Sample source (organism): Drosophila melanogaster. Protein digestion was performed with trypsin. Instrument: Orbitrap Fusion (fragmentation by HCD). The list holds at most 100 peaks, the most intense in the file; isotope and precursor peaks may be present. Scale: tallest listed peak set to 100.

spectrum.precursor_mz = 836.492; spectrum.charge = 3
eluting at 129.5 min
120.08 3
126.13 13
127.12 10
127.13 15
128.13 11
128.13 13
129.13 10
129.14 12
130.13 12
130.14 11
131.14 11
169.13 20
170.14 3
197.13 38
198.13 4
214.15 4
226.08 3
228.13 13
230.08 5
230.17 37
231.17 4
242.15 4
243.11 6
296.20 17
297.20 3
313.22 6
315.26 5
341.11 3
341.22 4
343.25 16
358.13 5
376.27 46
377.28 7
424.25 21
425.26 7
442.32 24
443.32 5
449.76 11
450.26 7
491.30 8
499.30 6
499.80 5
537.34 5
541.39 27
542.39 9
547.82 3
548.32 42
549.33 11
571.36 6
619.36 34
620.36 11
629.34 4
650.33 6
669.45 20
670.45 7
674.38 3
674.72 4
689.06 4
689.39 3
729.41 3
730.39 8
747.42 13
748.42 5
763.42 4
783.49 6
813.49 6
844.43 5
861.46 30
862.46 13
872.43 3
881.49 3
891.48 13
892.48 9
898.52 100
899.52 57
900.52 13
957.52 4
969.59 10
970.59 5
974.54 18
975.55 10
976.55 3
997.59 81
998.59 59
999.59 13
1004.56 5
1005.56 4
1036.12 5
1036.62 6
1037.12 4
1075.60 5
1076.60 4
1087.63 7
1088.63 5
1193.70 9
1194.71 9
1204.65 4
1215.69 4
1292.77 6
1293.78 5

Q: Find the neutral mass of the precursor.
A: Result 2506.454 Da; calc: (m/z − 1.00728) × 3.

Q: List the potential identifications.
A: [TMT6plex]-LVVQNDVPVVQLLNQAGDK[TMT6plex] (0.99)

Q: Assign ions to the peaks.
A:
898.52 b6
997.59 b7
998.59 b7 isotope
899.52 b6 isotope
376.27 y1
548.32 y3
197.13 VP internal
230.17 cleaved tag
619.36 y4
861.46 y6
541.39 b3
442.32 b2
424.25 PVVQ internal
669.45 b4
169.13 VP-CO internal
974.54 y7
296.20 VPV internal
343.25 b1
127.13 reporter ion
999.59 b7 2nd isotope
228.13 VQ internal
862.46 y6 isotope
900.52 b6 2nd isotope
128.13 reporter ion
126.13 reporter ion
747.42 y5
129.14 reporter ion
130.13 reporter ion
128.13 reporter ion
130.14 reporter ion
131.14 reporter ion
620.36 y4 isotope
549.33 y3 isotope
127.12 reporter ion
129.13 reporter ion
969.59 a7
975.55 y7 isotope
542.39 b3 isotope
1194.71 b9 isotope
1193.70 b9
730.39 y5-NH3
491.30 y2
377.28 y1 isotope
670.45 b4 isotope
1087.63 y8
425.26 PVVQ internal isotope
1292.77 b10
243.11 QN internal
783.49 b5
1293.78 b10 isotope
315.26 a1
537.34 PVVQL internal
844.43 y6-NH3
970.59 a7 isotope
443.32 b2 isotope
230.08 ND internal
1088.63 y8 isotope
358.13 QND internal
748.42 y5 isotope
341.22 VQL internal
214.15 QL-CO internal
957.52 y7-NH3
231.17 cleaved tag isotope
242.15 QL internal
198.13 VP internal isotope
1215.69 y9
729.41 y5-H2O
881.49 b6-NH3
297.20 VPV internal isotope
170.14 VP-CO internal isotope
976.55 y7 2nd isotope

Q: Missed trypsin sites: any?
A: The peptide contains none.

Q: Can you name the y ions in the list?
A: y1, y2, y3, y4, y5, y6, y7, y8 and y9.

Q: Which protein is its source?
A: Protein stoned-B (stnB, Q24212), residues 754 to 772.

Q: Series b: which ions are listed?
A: b1, b2, b3, b4, b5, b6, b7, b9 and b10.